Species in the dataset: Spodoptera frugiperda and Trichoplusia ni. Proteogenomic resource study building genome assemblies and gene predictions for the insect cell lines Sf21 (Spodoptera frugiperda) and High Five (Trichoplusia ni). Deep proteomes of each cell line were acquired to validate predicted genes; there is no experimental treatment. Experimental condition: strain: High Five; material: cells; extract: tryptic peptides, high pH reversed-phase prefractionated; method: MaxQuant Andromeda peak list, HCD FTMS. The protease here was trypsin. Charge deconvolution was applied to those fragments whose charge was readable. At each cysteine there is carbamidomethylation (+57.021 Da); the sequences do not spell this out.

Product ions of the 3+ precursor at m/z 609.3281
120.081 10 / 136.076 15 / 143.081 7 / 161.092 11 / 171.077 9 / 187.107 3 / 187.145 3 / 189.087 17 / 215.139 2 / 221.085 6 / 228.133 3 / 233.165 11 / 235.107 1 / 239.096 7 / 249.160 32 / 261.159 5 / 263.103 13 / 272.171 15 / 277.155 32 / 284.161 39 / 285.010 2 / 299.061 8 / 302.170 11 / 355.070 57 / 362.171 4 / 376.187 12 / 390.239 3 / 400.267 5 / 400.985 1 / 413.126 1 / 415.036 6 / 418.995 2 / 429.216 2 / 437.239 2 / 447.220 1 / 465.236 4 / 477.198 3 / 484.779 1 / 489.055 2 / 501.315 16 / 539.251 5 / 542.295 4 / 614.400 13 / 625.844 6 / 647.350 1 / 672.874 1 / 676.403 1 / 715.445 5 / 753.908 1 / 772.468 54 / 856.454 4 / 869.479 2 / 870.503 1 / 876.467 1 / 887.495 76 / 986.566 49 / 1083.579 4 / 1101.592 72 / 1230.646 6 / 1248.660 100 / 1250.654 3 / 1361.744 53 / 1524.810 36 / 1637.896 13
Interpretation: STLYLFDVDGTLTKPR - 99%
Modified residues: none | Chemical formula: C83H132N20O26 | Calculated mass: 1824.9622 Da | Matched intensity: 86% | Bonds covered: 13 of 15 | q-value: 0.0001 | Source protein: Phosphomannomutase (LOC113508098, A0A7E5X131) | Residues: 6-21 | Protein's organism: Trichoplusia ni | Precursor neutral mass: 1824.962 Da
Peak identities:
y11	1248.660
y8	887.495
y10	1101.592
y7	772.468
y12	1361.744
y9	986.566
b3-H2O	284.161
y13	1524.810
int. LY-CO	249.160
int. LY	277.155
b2	189.087
y4	501.315
imm Y	136.076
y2	272.171
y5	614.400
y14	1637.896
int. FD	263.103
int. LFD	376.187
a2	161.092
b3	302.170
int. LF-CO	233.165
imm F	120.081
b2-H2O	171.077
y11-H2O	1230.646
y3	400.267
int. LF	261.159
y6	715.445
int. YLFD	539.251
y10-H2O++	542.295
y10-H2O	1083.579
int. FDV	362.171
b4	465.236
int. LYL	390.239
int. FDVD	477.198
int. TL-CO	187.145
a4	437.239
y8-H2O	869.479
int. TL	215.139
int. FD-CO	235.107
y9-H2O++	484.779
b4-H2O	447.220
y13-H2O++	753.908